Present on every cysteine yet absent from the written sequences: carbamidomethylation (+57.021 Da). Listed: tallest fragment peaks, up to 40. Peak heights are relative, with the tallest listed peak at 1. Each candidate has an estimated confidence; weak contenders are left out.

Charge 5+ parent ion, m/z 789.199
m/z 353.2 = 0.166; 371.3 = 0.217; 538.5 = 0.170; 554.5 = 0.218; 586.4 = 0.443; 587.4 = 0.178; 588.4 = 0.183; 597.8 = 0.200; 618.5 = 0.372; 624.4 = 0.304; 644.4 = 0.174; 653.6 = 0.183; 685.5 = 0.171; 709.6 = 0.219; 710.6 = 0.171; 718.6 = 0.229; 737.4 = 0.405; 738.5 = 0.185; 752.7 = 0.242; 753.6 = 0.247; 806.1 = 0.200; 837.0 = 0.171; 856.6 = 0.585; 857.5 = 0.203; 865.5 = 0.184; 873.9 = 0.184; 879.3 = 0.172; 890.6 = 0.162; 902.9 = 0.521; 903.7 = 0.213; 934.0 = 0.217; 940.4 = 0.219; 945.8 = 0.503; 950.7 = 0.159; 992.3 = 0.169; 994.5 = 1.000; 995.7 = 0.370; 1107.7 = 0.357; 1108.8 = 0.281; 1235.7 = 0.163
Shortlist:
  LHDEEIQELQAQIQEQHVQIDMDVSKPDLTAALR selected as M+1: 80%
  another sequence or form: 20%
Neutral mass: 3940.959 Da (M+1 peak)
Annotation:
m/z 644.4: y6
m/z 856.6: y8
m/z 879.3: y23+++
m/z 945.8: y25+++
m/z 624.4: b5
m/z 737.4: b6
m/z 865.5: b7
m/z 994.5: b8
m/z 1107.7: b9
m/z 554.5: b9++
m/z 1235.7: b10
m/z 618.5: b10++
m/z 902.9: y24+++ or b15++
m/z 738.5: b6 isotope
m/z 857.5: y8 isotope
m/z 995.7: b8 isotope
m/z 1108.8: b9 isotope

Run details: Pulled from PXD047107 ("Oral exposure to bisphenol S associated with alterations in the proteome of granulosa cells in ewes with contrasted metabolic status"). The biological material was derived from Ovis aries. Experimental condition: strain: Ile-de-France; material: granulosa cells from preovulatory follicles; fraction: gel band 3. The enzyme used for digestion was trypsin. The spectra were recorded on LTQ Orbitrap Velos. Fragment masses are of low resolution, good to about 0.5 m/z.